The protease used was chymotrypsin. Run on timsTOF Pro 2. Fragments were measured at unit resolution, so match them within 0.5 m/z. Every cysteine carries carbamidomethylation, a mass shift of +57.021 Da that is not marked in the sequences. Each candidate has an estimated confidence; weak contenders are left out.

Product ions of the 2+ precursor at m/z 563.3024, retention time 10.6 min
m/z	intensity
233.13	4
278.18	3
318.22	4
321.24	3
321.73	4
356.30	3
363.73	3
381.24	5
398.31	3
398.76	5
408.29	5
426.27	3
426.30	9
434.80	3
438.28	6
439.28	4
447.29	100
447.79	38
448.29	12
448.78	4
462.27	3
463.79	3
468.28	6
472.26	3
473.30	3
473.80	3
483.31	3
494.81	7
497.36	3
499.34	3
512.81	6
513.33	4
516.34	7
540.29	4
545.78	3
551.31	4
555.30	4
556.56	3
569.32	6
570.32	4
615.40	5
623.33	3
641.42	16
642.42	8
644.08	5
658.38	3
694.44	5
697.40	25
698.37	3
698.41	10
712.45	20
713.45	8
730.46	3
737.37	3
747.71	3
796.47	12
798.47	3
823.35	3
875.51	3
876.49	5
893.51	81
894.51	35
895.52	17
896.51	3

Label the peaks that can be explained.
mz,ion
381.24,y3 +KAY
468.28,y4 +S
569.32,y5 +T
697.40,y6 +K
796.47,y7 +V
893.51,y8 +P
447.29,y8(2+)
233.13,b2 +TM
658.38,b6
551.31,y5-H2O
875.51,y8-H2O
876.49,y8-NH3
540.29,b5-NH3
641.42,b6-NH3
642.42,b6-NH3 13C
698.37,y6 13C
894.51,y8 13C

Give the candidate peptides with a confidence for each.
TMPVKTSKAY, high